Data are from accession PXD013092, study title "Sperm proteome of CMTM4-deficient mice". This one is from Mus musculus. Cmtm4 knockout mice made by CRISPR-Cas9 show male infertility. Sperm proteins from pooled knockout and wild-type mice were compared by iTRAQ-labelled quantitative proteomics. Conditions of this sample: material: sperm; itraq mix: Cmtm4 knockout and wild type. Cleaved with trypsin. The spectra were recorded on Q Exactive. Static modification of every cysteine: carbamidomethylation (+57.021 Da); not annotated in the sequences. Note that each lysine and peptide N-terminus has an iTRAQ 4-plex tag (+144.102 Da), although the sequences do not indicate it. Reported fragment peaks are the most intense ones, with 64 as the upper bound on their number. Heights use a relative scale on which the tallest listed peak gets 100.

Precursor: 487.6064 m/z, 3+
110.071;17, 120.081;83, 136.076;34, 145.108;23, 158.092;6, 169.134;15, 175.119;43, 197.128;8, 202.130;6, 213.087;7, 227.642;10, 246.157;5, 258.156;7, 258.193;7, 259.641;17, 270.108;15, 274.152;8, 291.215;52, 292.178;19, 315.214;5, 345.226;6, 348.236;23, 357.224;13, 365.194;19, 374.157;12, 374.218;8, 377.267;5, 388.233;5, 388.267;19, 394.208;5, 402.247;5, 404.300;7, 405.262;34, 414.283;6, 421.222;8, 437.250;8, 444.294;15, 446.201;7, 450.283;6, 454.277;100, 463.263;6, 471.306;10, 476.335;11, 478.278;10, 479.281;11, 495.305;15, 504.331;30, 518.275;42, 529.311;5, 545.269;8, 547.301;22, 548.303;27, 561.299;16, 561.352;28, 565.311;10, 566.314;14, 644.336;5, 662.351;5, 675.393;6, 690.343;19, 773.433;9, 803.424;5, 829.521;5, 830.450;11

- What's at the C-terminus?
  It is arginine (R).

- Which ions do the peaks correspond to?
  175.12,y1 +R
421.22,y3 +VM[+15.9949]
518.28,y4 +P
259.64,y4^2
292.18,b1 +F
405.26,b2 +L
504.33,b3 +V
561.35,b4 +G
773.43,b6 +PD
830.45,b7 +G
158.09,y1-17
258.16,y2-64
357.22,y3-64
454.28,y4-64
227.64,y4-64^2
377.27,a2
476.34,a3
270.11,int. GPD
120.08,Imm-F
145.11,whole tag

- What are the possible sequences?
  FLVGPDGIPVM[+15.9949]R, probability 99%

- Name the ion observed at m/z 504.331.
  The peak at m/z 504.331 comes from b3, that is, the first 3 residues (FLV), charge 1+.

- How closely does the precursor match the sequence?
  Calculated m/z 487.6066 implies an error of -0.4 ppm.

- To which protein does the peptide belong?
  Epididymal secretory glutathione peroxidase (Gpx5, P21765), residues 186 to 197 (shared; other genes: 1).